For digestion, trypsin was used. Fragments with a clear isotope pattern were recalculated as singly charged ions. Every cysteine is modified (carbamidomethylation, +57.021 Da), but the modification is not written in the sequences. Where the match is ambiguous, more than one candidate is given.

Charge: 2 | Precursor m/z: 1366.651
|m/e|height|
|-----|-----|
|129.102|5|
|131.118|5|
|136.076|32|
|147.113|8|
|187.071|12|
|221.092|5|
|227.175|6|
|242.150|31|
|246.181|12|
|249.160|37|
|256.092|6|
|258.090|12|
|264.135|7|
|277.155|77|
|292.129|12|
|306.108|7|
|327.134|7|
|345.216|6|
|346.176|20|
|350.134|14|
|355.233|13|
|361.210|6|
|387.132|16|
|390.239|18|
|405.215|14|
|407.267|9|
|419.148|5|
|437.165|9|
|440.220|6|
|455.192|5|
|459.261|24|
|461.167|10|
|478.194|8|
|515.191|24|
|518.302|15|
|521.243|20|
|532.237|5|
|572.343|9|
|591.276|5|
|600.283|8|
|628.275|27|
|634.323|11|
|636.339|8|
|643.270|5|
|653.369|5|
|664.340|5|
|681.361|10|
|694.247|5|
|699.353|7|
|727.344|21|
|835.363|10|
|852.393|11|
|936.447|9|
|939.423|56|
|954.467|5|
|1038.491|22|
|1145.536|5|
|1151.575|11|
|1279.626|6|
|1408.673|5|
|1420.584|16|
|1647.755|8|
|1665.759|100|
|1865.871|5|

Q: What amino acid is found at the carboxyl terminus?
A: Lysine, written K.

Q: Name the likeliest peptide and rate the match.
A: YLLQYGESIPCEQLVSW(+31.99)LCDVK (0.90)

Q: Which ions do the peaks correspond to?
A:
1665.759 y13
277.155 b2
939.423 y7
249.160 a2
136.076 immonium Y
242.150 internal LQ
628.275 internal PCEQL
515.191 internal PCEQ
1038.491 y8
727.344 internal PCEQLV
521.243 y4
390.239 b3
387.132 internal PCE
518.302 b4
350.134 internal YGE
405.215 internal LQY
355.233 internal LLQ
246.181 y2
187.071 internal GE
258.090 internal PC
292.129 internal QY
1151.575 y9
634.323 y5
852.393 y6
835.363 y6-17
681.361 b5
437.165 internal YGES
936.447 b8-18
478.194 internal QYGE
147.113 y1
1647.755 y13-18
264.135 internal QY-28
306.108 internal SW(+31.99)
361.210 y3
1279.626 y10
227.175 internal LL
221.092 internal YG
653.369 a5
129.102 y1-18
1865.871 y15
1408.673 y11
664.340 b5-17

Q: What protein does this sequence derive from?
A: Proteasome subunit alpha type-4 (SFRICE_003436, A0A2H1WB52, Spodoptera frugiperda), residues 333 to 354; the same sequence is also encoded elsewhere (other genes: 3).

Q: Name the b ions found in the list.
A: b2, b3, b4 and b5.

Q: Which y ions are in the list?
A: y1, y2, y3, y4, y5, y6, y7, y8, y9, y10, y11, y13 and y15.

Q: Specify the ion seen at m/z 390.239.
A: The ion observed at m/z 390.239 is b3. It represents the first 3 residues (YLL), charge 1+.